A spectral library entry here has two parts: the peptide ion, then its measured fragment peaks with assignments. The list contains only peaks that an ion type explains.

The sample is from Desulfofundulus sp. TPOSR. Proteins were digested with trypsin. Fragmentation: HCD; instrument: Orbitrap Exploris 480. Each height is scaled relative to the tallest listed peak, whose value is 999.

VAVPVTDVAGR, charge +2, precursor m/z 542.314
143.119,"119" [a2]  169.134,"166" [VP-CO internal]  171.113,"400" [b2]  173.130,"35" [VT-CO internal]  175.120,"113" [y1]
197.129,"130" [VP internal]  201.124,"39" [VT internal]  270.184,"54" [b3]  398.723,"78" [y8-H2O^2]  402.249,"71" [y4]
407.727,"433" [y8^2]  448.289,"78" [b5-H2O]  457.262,"60" [y9^2]  517.274,"47" [y5]  618.323,"381" [y6]
717.389,"124" [y7]  814.446,"999" [y8]  913.506,"37" [y9]
Probability correct: 0.99

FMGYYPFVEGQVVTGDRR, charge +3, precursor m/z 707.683
104.053,"79" [immonium M]  120.081,"346" [immonium F]  136.076,"169" [immonium Y]  166.114,"30" [y2^2]  175.120,"77" [y1]
217.134,"40" [PF-CO internal]  245.129,"38" [PF internal]  251.122,"495" [a2]  279.117,"146" [b2]  331.221,"184" [y2]
336.139,"166" [b3]  344.200,"24" [PFV internal]  352.134,"52" [MGY internal]  384.159,"33" [GYY internal]  471.208,"106" [a4]
473.244,"29" [PFVE internal]  494.270,"52" [y9^2]  499.201,"40" [b4]  558.792,"38" [y10^2]  587.296,"22" [y5-NH3]
608.331,"48" [y11^2]  681.864,"74" [y12^2]  701.685,"24" [parent-H2O^3]  721.381,"38" [y13-H2O^2]  721.879,"78" [y13-NH3^2]
730.389,"970" [y13^2]  802.916,"30" [y14-H2O^2]  803.408,"48" [y14-NH3^2]  811.921,"383" [y14^2]  893.457,"111" [y15^2]
913.458,"41" [y16-NH3^2]  921.965,"999" [y16^2]  970.512,"28" [y9-NH3]  987.492,"140" [y17^2]  1099.559,"29" [y10-NH3]
Probability correct: 0.99